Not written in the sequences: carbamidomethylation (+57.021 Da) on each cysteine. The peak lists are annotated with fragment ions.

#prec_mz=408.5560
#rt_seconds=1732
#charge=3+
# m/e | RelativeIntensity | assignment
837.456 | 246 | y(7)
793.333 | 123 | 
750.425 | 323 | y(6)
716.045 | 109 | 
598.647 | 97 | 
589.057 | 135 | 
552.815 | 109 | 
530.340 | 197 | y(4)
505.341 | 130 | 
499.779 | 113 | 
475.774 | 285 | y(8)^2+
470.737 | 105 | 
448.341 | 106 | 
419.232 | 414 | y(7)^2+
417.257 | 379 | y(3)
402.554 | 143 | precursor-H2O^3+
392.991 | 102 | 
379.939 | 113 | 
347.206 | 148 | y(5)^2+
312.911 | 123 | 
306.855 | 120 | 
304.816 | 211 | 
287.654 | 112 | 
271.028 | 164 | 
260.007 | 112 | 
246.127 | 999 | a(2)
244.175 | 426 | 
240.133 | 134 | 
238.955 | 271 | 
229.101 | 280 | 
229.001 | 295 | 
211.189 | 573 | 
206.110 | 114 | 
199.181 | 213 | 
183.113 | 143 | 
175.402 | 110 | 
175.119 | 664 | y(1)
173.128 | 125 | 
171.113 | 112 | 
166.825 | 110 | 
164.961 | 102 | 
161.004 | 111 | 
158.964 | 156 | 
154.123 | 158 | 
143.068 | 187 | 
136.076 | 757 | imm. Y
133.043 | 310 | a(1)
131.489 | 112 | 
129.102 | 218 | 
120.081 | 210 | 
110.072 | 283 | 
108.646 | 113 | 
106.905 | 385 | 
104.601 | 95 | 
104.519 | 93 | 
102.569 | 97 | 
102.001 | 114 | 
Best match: CLLSGYINKR
Conf.: very high, 99%
Elemental formula: C53H90N16O15S; Theoretical neutral mass: 1222.6492 Da; Precursor mass error: -2.5 ppm; Explained intensity: 40%; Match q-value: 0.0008; From protein: tRNA hydroxylation protein P (trhP, P76403); Position in protein: 177-186; Species: Escherichia coli; Order taken from the database: C1-L2, N8-K9

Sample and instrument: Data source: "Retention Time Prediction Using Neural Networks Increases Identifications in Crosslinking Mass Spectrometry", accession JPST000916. Biological source: Escherichia coli. The sample: strain: K-12 BW25113; material: cell lysate (soluble high molecular weight proteome); treatment: crosslinked with disuccinimidyl suberate; extract: SEC fractions pooled, SCX and hSAX fractionation; fraction: SCX 18, hSAX 10. The digestion used trypsin. Mass spectrometer: Q Exactive.